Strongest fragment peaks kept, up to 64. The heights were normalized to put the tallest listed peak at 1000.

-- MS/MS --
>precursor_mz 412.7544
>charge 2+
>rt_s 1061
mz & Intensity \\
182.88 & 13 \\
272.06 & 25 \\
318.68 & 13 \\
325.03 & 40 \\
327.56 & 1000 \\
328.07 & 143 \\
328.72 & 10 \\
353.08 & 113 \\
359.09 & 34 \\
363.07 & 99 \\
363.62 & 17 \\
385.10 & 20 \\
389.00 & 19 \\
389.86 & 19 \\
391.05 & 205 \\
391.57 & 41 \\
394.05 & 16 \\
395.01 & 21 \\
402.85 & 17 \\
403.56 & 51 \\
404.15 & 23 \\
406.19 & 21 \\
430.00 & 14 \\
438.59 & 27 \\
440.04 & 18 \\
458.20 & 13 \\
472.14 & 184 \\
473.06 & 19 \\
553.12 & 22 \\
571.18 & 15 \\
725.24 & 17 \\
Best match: [+42.0106]-AGGVLPLR
Estimated probability: 50%
Other possibilities: nothing close
Interpreted peaks: 385.10 y3, 327.56 y6++, 403.56 p-H2O++

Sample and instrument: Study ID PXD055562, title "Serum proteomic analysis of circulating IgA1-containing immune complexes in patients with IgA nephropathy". Organism: Homo sapiens. Enzymatic digestion was performed using trypsin. Instrument used: LTQ Orbitrap Velos. The fragment scans are low resolution (about ±0.5 m/z).